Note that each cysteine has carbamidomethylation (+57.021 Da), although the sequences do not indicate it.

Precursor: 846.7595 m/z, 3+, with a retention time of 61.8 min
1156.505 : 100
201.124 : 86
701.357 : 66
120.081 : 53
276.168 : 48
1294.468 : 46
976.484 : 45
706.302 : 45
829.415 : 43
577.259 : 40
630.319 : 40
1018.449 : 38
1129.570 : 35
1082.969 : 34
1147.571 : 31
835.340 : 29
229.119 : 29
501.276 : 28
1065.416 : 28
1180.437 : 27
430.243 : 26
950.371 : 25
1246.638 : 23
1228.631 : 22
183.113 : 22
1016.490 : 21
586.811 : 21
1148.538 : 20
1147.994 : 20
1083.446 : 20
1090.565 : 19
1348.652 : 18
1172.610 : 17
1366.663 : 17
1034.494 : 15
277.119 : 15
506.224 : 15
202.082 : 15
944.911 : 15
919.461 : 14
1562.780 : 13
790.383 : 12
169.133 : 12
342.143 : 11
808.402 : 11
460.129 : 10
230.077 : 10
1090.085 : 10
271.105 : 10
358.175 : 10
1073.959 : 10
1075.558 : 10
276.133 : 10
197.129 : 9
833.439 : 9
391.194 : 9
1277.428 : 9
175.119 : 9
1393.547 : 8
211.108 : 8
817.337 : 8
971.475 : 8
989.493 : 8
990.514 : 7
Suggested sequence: SNSAPLIHGLSDSSPVFQAEAPSAR
Confidence: 90%
Modified residues: none | Elemental formula: C109H172N32O38 | Mass error: +2.2 ppm | Cleavages seen: 10 of 24 | Protein match: P2R1A-PPP2R2A-interacting phosphatase regulator 1 (Pabir1, Q9DB52) | Position in protein: 32-56 | Species: Mus musculus
Peak assignments:
175.119: y1
430.243: y4
501.276: y5
630.319: y6
701.357: y7
829.415: y8
976.484: y9
1075.558: y10
1172.610: y11
586.811: y11++
202.082: b2
1366.663: b14
1562.780: b16
919.461: b18++
271.105: b3-H2O
342.143: b4-H2O
1348.652: b14-H2O
120.081: imm. F
Apparently also in the isolation window: EVFEFRPELVNDDDEEADDTR (3+), giving b2 229.119, y2 276.168, y3 391.194, y4 506.224, y5 577.259, y6 706.302, b6 808.402, y7 835.340, y8 950.371, b8 1034.494, y11 1294.468

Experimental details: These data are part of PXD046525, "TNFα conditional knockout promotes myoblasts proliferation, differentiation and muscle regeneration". Species sampled: Mus musculus. The sample: material: primary myoblasts; genotype: floxed control (Tnf flox); time: 2 days differentiation; extract: cytoplasmic protein fraction. The proteins underwent trypsin digestion. How were the spectra acquired? On Orbitrap Exploris 480, using HCD.